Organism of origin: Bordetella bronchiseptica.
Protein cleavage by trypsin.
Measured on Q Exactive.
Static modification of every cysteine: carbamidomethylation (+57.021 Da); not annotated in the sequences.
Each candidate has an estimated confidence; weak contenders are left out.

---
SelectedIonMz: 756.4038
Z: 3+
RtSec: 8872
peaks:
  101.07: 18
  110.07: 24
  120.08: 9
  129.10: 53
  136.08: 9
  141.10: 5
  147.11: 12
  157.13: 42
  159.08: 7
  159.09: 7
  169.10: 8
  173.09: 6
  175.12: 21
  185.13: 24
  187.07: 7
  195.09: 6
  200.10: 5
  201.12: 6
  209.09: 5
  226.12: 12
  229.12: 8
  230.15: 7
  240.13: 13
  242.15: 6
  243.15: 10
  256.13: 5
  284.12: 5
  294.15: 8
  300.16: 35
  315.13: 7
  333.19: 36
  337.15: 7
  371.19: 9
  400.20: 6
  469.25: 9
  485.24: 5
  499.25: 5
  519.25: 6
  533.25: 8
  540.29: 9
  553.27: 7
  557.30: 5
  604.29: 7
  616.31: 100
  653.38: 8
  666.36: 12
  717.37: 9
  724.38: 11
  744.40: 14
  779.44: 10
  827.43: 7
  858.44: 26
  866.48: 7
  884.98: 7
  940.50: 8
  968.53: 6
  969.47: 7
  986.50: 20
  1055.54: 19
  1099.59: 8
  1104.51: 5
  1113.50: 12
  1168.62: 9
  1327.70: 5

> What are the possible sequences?
ALDAQKEAIDLLQNKPADASR (prob. 0.99)

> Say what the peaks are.
y1 = 175.12, y3 = 333.19, y5 = 519.25, y6 = 616.31, y7 = 744.40, y8 = 858.44, y9 = 986.50, y10 = 1099.59, y12 = 1327.70, y16++ = 884.98, b2 = 185.13, b3 = 300.16, b4 = 371.19, b5 = 499.25, b8 = 827.43, b9 = 940.50, b10 = 1055.54, b11 = 1168.62, y9-NH3 = 969.47, y9-NH3++ = 485.24, a2 = 157.13, int. PA-CO = 141.10, int. AS = 159.08, int. PA = 169.10, int. DA = 187.07, int. AQ = 200.10, int. LD-CO = 201.12, int. LD = 229.12, int. LQ = 242.15, int. NK = 243.15, int. PAD = 284.12, int. DAQ = 315.13, Imm-Q = 101.07
Another precursor seems to contribute: HGASTVLISPAAEGTGVIAGGPM[+15.9949]R, charge 3, m/z 755.73; its peaks: b2 = 195.09, y5 = 533.25, b6 = 553.27, y6 = 604.29, b7 = 666.36, y7 = 717.37, b8 = 779.44, b9 = 866.48